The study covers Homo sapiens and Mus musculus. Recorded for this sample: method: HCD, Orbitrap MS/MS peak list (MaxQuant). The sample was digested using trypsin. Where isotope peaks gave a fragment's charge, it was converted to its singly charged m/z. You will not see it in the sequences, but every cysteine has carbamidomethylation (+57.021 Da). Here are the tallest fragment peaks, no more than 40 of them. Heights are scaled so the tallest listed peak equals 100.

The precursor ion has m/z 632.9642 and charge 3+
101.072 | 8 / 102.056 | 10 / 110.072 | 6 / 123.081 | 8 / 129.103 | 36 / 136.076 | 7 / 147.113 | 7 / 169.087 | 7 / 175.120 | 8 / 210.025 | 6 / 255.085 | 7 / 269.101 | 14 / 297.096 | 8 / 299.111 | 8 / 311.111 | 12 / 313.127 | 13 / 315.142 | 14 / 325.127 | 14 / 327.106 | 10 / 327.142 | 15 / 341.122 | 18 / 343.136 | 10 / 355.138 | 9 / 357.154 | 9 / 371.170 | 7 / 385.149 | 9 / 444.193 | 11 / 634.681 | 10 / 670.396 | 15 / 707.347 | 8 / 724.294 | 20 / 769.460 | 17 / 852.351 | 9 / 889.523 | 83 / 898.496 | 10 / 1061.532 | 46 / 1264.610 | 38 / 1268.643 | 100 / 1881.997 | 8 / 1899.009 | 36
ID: KIQGGSVVEM(ox)QGDEM(ox)TR 90%
Calculated mass: 1895.8717 Da; Error: -0.5 ppm; Intensity explained: 14%; Bonds covered: 6 of 16; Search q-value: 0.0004; From protein: Isocitrate dehydrogenase [NADP] cytoplasmic (Idh1, O88844); Location: 4-20; Taxon: Mus musculus; Residues whose order the peaks leave open: K1-V7, G12-T16
Fragment annotation:
101.072 | 8 <immonium Q> / 102.056 | 10 <immonium E> / 110.072 | 6 <?> / 123.081 | 8 <?> / 129.103 | 36 <?> / 136.076 | 7 <?> / 147.113 | 7 <?> / 169.087 | 7 <?> / 175.120 | 8 <y1> / 210.025 | 6 <?> / 255.085 | 7 <?> / 269.101 | 14 <?> / 297.096 | 8 <?> / 299.111 | 8 <?> / 311.111 | 12 <?> / 313.127 | 13 <?> / 315.142 | 14 <?> / 325.127 | 14 <?> / 327.106 | 10 <?> / 327.142 | 15 <?> / 341.122 | 18 <?> / 343.136 | 10 <?> / 355.138 | 9 <?> / 357.154 | 9 <?> / 371.170 | 7 <?> / 385.149 | 9 <?> / 444.193 | 11 <?> / 634.681 | 10 <?> / 670.396 | 15 <b7> / 707.347 | 8 <?> / 724.294 | 20 <y6> / 769.460 | 17 <b8> / 852.351 | 9 <y7> / 889.523 | 83 <?> / 898.496 | 10 <b9> / 1061.532 | 46 <?> / 1264.610 | 38 <?> / 1268.643 | 100 <?> / 1881.997 | 8 <?> / 1899.009 | 36 <?>